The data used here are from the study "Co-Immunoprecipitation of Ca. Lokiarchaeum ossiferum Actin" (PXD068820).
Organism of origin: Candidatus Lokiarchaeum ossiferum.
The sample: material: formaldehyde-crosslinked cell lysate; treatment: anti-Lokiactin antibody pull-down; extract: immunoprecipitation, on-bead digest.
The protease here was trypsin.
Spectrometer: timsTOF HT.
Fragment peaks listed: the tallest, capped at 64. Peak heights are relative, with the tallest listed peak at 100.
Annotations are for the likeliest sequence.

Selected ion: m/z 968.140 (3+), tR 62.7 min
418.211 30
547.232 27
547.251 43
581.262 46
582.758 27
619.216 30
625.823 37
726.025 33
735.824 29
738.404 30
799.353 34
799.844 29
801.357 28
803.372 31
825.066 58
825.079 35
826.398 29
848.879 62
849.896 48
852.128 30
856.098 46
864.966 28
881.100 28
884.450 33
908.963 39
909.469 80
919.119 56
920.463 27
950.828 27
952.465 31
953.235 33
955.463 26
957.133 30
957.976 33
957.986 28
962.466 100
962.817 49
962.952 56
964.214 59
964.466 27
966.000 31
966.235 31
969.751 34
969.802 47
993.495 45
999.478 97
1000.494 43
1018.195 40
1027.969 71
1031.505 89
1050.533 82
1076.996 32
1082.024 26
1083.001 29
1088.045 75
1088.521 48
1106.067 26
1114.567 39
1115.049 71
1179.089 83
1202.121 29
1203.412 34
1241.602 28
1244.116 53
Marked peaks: 999.48 = y8; 738.40 = y12++; 884.45 = y14++ +YE; 957.99 = y15++ +F; 993.50 = y16++ +A; 1050.53 = y17++ +N; 881.10 = y21+++; 919.12 = y22+++ +N; 418.21 = b3 +FNK[+27.9949]; 547.25 = b4 +E; 803.37 = b6 +QQ; 952.47 = b15++; 1114.57 = b18++ +PNL; 1106.07 = b18-NH3++; 962.47 = p-NH3+++
Proposed sequence: FNK[+27.9949]EQQNAFYEILHLPNLNEEQR
Match probability: 40%
Alternatives: none close
Precursor neutral mass: 2901.398 Da